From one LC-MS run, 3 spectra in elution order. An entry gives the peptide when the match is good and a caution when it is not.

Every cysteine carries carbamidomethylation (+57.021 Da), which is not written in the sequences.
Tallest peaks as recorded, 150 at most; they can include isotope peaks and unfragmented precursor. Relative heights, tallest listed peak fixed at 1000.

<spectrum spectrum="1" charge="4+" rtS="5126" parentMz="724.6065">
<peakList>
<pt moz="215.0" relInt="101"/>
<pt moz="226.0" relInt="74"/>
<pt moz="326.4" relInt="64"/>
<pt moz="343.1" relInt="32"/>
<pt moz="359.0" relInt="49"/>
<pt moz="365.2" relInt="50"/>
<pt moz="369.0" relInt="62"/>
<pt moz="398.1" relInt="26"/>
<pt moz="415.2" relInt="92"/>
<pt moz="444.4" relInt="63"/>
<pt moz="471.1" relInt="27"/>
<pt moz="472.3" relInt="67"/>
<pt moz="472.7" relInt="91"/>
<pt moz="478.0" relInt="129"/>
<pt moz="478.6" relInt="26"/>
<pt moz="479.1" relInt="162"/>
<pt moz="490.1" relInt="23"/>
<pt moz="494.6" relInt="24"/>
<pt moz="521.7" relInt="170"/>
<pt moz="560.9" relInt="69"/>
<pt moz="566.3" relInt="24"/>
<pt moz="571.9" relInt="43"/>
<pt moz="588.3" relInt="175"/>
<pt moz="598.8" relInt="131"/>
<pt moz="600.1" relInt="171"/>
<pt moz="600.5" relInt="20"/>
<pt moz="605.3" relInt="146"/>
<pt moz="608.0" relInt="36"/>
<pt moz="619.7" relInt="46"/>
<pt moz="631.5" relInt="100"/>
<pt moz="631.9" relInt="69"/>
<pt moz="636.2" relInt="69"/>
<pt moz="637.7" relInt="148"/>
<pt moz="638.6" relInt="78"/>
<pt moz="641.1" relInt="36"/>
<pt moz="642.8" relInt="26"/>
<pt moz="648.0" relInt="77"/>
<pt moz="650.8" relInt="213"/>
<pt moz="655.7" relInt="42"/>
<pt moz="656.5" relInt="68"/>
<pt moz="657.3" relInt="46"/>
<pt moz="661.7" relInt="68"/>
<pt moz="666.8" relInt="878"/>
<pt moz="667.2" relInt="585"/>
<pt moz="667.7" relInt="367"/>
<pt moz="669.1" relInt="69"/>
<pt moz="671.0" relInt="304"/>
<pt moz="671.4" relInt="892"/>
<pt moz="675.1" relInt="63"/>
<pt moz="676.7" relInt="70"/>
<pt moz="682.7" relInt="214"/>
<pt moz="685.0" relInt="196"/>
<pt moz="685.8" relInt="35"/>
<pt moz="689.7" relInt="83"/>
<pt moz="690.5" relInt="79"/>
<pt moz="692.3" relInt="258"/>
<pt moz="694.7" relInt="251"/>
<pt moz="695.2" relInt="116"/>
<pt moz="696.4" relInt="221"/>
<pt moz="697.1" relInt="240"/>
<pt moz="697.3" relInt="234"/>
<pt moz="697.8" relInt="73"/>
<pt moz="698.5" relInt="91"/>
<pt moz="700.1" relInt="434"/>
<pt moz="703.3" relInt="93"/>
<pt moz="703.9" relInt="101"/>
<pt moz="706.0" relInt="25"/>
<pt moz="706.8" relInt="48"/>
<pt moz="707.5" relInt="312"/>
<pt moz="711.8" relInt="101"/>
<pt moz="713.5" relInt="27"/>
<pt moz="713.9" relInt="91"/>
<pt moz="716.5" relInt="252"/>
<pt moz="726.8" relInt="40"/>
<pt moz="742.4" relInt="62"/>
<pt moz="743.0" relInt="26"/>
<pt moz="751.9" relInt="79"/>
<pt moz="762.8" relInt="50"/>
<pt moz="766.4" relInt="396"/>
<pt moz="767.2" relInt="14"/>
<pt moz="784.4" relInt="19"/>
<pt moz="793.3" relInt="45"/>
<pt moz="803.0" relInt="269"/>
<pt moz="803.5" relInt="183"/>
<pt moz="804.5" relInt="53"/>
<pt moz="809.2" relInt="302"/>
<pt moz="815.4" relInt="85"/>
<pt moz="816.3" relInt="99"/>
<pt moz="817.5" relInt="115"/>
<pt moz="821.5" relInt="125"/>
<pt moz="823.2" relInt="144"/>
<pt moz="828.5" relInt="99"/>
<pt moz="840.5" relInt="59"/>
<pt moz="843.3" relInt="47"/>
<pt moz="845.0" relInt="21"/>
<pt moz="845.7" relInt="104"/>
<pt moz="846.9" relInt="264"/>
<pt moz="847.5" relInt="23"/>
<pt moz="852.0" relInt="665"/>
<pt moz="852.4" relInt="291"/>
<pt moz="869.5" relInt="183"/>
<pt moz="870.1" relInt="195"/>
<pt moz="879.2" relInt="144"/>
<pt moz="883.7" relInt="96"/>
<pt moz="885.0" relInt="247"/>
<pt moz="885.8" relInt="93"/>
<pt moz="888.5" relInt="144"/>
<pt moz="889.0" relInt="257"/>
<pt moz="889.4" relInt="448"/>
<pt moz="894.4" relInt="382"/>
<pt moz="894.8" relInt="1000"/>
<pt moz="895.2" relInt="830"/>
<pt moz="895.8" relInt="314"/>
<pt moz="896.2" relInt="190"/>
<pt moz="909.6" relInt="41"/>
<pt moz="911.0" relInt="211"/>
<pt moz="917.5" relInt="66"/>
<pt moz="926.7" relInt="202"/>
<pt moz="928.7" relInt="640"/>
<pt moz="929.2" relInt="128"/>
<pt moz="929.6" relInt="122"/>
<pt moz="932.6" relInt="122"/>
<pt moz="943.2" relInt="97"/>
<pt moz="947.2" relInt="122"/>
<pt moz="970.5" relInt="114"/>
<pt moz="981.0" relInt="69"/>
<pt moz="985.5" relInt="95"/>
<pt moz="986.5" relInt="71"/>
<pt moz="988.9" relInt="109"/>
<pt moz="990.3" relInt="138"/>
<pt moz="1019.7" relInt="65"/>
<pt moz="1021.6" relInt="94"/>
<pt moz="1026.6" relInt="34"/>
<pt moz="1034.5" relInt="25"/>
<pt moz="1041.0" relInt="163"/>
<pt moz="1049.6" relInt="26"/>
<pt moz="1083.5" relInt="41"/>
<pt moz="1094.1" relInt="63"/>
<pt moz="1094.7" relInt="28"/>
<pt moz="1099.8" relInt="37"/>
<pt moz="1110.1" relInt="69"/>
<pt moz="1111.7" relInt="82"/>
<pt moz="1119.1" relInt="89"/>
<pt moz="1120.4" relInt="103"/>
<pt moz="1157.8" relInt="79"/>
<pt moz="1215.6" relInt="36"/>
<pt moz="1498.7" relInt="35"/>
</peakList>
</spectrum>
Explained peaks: 215.0 b2; 343.1 b3; 472.3 b4; 600.5 b5; 648.0 y12^2; 696.4 b6-NH3; 697.3 y13^2; 713.5 b6; 751.9 b12^2; 766.4 y20^3; 809.2 y21^3; 815.4 y7; 828.5 b7; 852.0 y22^3; 870.1 b14^2; 885.0 b23^3; 889.4 b15-H2O^2; 894.8 y23^3; 928.7 y8; 985.5 y9; 986.5 y9 13C; 1034.5 y18^2; 1041.0 b18^2; 1119.1 b20-H2O^2
Proposed peptide: LTQEQLDNFRQEVHGN[Deamidated]GLSSYPHPK
Certainty: high
Modifications: deamidation on N16
Monoisotopic mass: 2894.3947 Da
Protein match: Pyruvate dehydrogenase E1 component (aceE, P0AFG9)
Precursor neutral mass: 2894.397 Da

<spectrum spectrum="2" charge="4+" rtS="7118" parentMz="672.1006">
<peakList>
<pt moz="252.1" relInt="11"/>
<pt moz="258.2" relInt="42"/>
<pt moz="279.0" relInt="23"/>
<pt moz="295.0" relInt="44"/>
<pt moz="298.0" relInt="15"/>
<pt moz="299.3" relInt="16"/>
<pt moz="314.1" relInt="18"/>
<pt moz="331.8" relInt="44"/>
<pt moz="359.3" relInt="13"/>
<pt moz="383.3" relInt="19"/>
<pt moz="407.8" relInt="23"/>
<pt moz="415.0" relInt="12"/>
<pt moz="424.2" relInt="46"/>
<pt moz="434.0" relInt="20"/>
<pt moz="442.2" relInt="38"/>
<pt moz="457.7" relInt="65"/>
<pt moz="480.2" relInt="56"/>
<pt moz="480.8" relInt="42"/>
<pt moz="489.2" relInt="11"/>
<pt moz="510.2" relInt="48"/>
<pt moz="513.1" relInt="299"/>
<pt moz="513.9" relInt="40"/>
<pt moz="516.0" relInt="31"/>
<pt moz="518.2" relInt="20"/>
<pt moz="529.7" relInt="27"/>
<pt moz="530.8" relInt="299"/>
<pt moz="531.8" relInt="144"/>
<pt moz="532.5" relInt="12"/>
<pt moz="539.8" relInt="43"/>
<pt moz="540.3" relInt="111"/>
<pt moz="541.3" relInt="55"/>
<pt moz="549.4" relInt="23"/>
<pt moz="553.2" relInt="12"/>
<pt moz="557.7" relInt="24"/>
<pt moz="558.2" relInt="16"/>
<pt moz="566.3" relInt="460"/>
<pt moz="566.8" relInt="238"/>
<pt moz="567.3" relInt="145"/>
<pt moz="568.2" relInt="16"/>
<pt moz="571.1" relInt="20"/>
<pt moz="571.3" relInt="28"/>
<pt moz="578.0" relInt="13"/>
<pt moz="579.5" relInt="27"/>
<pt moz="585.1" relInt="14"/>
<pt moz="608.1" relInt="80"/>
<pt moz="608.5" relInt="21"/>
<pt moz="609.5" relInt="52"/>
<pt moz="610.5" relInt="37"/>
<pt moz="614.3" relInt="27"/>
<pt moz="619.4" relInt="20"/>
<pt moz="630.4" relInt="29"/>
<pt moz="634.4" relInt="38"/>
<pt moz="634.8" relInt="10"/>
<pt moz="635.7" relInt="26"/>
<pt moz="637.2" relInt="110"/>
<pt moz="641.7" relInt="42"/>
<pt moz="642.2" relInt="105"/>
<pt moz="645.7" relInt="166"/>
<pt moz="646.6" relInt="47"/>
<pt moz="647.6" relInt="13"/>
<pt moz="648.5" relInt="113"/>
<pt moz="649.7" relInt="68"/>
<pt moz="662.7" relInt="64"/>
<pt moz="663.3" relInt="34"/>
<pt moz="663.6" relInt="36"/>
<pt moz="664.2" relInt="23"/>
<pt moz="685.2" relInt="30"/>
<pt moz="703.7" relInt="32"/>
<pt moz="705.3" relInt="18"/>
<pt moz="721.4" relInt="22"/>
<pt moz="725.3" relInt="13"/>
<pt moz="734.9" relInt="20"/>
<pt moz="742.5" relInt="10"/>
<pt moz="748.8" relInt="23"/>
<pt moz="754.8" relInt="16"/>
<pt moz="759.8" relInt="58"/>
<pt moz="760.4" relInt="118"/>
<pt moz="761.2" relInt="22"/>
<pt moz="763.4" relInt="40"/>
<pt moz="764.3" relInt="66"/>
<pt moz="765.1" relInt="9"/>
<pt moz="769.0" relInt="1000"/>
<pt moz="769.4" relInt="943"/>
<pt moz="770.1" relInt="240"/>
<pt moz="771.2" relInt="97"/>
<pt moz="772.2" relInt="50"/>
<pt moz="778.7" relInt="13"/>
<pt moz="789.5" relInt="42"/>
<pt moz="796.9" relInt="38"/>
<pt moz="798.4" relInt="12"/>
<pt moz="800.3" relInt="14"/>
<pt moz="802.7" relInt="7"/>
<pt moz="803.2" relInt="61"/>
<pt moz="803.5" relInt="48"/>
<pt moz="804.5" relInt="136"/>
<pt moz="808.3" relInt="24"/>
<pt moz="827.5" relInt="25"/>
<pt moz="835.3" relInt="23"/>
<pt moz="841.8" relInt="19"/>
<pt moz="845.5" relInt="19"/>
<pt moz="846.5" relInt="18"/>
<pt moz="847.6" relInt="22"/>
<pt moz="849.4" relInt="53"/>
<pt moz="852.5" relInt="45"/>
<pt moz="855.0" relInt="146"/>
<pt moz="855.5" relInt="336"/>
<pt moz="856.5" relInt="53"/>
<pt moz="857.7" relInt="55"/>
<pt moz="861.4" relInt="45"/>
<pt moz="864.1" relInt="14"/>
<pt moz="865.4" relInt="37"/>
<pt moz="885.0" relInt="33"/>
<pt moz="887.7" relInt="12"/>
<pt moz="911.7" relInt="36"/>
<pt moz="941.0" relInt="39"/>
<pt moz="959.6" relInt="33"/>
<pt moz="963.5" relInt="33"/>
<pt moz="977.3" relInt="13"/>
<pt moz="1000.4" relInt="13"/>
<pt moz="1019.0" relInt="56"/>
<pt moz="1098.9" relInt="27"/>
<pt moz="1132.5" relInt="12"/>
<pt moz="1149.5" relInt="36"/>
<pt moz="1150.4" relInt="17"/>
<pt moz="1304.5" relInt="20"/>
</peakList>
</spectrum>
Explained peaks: 513.1 y14^3; 530.8 y15-H2O^3 or b9-H2O^2; 760.4 y7; 761.2 y7 13C; 763.4 b6; 769.0 y14^2; 804.5 y15^2; 855.0 y16^2; 911.7 y17^2; 963.5 b17^2; 1149.5 b10; 1150.4 b10 13C
Proposed peptide: MFQQEVTITAPN[Deamidated]GLHTRPAAQFVK
Certainty: high
Modifications: deamidation on N12
Monoisotopic mass: 2684.3745 Da
Protein match: Phosphocarrier protein HPr (ptsH, P0AA06)
Precursor neutral mass: 2684.373 Da

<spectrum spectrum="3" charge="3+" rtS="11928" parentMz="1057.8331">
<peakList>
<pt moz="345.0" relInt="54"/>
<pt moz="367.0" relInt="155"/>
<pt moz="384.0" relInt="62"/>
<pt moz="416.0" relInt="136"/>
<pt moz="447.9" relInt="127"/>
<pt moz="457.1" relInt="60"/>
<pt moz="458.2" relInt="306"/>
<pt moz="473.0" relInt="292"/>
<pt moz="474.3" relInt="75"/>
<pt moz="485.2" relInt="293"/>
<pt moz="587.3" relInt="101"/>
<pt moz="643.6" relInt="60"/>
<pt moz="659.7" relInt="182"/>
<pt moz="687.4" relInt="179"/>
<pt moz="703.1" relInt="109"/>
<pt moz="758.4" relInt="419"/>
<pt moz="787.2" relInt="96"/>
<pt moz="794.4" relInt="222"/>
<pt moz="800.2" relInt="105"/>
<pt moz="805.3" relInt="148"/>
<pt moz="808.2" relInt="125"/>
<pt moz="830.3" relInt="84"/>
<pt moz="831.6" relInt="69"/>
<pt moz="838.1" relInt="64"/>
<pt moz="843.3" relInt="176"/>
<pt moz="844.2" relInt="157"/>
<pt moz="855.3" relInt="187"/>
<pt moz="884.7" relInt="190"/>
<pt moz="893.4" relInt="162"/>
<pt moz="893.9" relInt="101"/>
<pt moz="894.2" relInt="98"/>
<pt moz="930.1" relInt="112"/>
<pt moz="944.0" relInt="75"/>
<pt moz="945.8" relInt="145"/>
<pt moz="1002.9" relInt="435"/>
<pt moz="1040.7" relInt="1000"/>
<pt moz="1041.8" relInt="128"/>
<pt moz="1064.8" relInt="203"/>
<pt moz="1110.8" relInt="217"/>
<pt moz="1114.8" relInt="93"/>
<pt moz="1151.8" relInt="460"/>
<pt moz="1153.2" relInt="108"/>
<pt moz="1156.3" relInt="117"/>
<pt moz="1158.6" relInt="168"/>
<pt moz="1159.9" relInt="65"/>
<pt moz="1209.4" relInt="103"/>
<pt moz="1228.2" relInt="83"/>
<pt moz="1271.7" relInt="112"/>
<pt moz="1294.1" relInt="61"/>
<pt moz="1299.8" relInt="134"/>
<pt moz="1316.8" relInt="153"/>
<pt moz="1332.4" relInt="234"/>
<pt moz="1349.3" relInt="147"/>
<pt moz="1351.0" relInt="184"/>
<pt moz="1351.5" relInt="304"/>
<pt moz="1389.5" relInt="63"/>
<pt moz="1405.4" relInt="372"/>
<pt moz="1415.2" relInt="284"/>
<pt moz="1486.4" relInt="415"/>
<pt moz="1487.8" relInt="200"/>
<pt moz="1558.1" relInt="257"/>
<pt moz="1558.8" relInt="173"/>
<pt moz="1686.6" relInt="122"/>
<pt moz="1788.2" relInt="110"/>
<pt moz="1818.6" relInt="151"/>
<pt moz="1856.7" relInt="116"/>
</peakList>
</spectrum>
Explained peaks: 345.0 y3; 473.0 y4; 485.2 a5; 758.4 y7; 808.2 y15^2; 838.1 b8-NH3; 843.3 b15^2; 855.3 b8; 893.4 b16^2; 1064.8 b19^2; 1110.8 y20^2; 1114.8 b20^2; 1156.3 y11; 1294.1 b24^2; 1405.4 b26-H2O^2; 1486.4 y14
Proposed peptide: NDGLIDNLPQGCCVEVACLVDAN[Deamidated]GIQPTK
Certainty: low
Could also be: NDGLIDNLPQGCCVEVACLVDANGIQ[Deamidated]PTK [very low]
The peaks do not settle the modification site.
Protein match: Alpha-galactosidase (melA, P06720)
Precursor neutral mass: 3170.477 Da

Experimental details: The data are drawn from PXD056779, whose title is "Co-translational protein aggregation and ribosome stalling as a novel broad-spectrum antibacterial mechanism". Species: Escherichia coli. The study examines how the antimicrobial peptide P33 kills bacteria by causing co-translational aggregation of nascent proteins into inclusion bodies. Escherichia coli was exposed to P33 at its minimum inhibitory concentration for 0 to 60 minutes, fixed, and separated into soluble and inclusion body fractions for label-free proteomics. Experimental condition: material: cells. The peptides result from digestion with trypsin. Spectrometer: LTQ Orbitrap Elite. Fragment tolerance: 0.5 m/z.